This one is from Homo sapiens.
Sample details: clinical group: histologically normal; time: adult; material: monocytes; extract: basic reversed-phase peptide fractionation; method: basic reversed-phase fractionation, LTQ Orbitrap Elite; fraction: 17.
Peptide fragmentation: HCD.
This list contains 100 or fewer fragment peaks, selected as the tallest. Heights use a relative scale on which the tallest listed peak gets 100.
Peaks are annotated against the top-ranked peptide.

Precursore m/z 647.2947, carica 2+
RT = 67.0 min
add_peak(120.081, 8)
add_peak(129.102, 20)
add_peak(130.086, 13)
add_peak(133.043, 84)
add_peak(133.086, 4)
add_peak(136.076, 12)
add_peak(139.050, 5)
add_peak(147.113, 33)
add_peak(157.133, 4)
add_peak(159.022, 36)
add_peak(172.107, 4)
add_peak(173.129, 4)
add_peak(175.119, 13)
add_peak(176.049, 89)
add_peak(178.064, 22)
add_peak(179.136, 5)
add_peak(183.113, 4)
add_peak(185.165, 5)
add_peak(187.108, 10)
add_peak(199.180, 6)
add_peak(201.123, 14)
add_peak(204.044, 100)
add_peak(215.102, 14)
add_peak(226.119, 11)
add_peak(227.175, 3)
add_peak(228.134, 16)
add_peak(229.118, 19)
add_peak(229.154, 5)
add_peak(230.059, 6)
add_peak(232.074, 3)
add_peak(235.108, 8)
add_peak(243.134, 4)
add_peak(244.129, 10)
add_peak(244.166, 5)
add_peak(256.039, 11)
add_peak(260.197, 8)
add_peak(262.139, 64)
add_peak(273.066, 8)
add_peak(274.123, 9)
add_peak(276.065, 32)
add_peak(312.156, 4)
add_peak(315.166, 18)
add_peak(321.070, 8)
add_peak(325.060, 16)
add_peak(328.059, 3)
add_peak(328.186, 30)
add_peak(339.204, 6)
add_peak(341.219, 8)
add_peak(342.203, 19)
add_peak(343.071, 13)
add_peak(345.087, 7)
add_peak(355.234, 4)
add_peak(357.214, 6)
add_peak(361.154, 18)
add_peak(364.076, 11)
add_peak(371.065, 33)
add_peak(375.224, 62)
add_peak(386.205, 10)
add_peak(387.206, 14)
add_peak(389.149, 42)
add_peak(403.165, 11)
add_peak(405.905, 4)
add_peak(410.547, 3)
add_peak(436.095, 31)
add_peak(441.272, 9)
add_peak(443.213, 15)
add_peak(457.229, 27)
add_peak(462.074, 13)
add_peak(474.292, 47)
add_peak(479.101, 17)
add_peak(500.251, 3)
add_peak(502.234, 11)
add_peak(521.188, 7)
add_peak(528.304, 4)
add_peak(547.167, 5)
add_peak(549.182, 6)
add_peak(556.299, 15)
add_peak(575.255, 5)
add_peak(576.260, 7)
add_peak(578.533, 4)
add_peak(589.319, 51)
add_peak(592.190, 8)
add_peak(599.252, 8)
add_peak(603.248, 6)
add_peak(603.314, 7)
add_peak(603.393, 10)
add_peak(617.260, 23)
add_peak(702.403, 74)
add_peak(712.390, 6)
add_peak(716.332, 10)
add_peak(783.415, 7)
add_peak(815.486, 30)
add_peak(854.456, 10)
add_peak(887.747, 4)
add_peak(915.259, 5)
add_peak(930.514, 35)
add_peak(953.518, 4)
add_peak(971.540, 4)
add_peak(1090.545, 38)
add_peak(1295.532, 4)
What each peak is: [(147.11, "y(1) +K"), (262.14, "y(2) +D"), (375.22, "y(3) +L"), (474.29, "y(4) +V"), (589.32, "y(5) +D"), (702.40, "y(6) +L"), (815.49, "y(7) +I"), (930.51, "y(8) +D"), (1090.55, "y(9) +C[+57.0215]"), (204.04, "b(1) +[+43.0058]-C[+57.0215]"), (364.08, "b(2) +C[+57.0215]"), (479.10, "b(3) +D"), (592.19, "b(4) +I"), (129.10, "y(1)-H2O"), (130.09, "y(1)-NH3"), (244.13, "y(2)-H2O"), (357.21, "y(3)-H2O"), (176.05, "a(1)"), (187.11, "DV-CO internal"), (199.18, "IL-CO internal"), (201.12, "DI-CO internal"), (215.10, "DV internal"), (227.18, "IL internal"), (229.12, "DI internal"), (276.07, "C[+57.0215]D internal"), (328.19, "LDV internal"), (342.20, "DIL internal"), (389.15, "C[+57.0215]DI internal"), (441.27, "ILDV internal"), (443.21, "DVLD internal"), (457.23, "DILD internal"), (502.23, "C[+57.0215]DIL internal"), (133.04, "imm(C(cam))")]
ID: [+43.0058]-C[+57.0215]C[+57.0215]DILDVLDK
P(correct): 0.99
Other contenders: none close
Mods: carbamylation on the N-terminus, carbamidomethylation on C1 and carbamidomethylation on C2
Mass error: +0.6 ppm
Share of listed intensity explained: 63%
Backbone bonds with an ion: 9 of 9
Protein: 14-3-3 protein epsilon (YWHAE, P62258)
Organism: Homo sapiens
Precursor neutral mass: 1292.575 Da